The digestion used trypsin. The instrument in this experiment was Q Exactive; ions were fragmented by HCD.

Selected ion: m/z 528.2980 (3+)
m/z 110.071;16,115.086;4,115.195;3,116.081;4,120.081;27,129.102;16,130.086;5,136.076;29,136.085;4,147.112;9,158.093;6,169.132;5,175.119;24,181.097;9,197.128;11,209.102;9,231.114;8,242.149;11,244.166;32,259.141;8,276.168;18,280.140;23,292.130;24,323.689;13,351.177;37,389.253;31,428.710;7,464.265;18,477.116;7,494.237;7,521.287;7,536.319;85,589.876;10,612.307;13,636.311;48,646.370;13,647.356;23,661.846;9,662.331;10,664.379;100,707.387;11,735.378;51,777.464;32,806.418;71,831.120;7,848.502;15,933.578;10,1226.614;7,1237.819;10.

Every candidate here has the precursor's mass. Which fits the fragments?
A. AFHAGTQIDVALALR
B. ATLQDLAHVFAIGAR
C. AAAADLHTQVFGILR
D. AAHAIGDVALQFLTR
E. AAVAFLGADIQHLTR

Result: D, AAHAIGDVALQFLTR. Compare the matched b and y ions: 1 for A, 1 for B, 1 for C, 14 for D and 4 for E.

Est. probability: 99%
Fragment matches:
ion	m/z
y1	175.119
y2	276.168
y3	389.253
y4	536.319
y5	664.379
y6	777.464
y7	848.502
b3	280.140
b4	351.177
b5	464.265
b6	521.287
b7	636.311
b8	735.378
b9	806.418
y1-NH3	158.093
y2-NH3	259.141
y5-H2O	646.370
y5-NH3	647.356
y5-H2O²⁺	323.689
a2	115.086
a8	707.387
int AH	209.102
int LQ	242.149
H immonium	110.071
F immonium	120.081